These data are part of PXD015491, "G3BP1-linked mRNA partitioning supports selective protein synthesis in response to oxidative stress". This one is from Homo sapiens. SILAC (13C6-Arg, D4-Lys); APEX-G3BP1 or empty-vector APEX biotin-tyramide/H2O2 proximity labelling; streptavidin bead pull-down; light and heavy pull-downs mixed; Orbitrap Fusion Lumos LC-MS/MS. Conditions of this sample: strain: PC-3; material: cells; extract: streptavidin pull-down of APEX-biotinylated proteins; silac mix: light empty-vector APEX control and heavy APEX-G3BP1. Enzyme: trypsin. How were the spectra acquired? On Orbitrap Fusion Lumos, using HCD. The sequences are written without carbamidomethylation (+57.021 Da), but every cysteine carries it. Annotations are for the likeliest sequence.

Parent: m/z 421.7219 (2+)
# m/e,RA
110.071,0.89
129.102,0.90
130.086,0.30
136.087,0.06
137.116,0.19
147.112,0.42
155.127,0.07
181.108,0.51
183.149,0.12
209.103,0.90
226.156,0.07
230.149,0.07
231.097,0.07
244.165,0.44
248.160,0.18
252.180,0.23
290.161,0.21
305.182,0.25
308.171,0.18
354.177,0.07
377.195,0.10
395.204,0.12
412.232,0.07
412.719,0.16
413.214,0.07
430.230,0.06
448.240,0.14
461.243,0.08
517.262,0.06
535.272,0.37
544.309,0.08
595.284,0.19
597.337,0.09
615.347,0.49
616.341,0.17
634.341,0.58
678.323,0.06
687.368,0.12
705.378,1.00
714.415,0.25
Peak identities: 110.071 Imm-H | 129.102 y1-H2O | 130.086 y1-NH3 | 147.112 y1 | 181.108 a2 | 209.103 b2 | 230.149 y2-H2O | 231.097 internal SE(me) | 248.160 y2 | 290.161 b3-H2O | 305.182 y3 | 308.171 b3 | 377.195 b4-H2O | 395.204 b4 | 412.719 precursor-H2O++ | 430.230 y4-H2O | 448.240 y4 | 517.262 y5-H2O | 535.272 y5 | 595.284 b6 | 634.341 y6 | 678.323 b7-H2O | 687.368 y7-H2O | 705.378 y7
First choice: HAVSE(me)GTK (very likely)
Modifications: methylation on E5 | Calculated monoisotopic mass: 841.4294 Da | Precursor mass error: -0.2 ppm | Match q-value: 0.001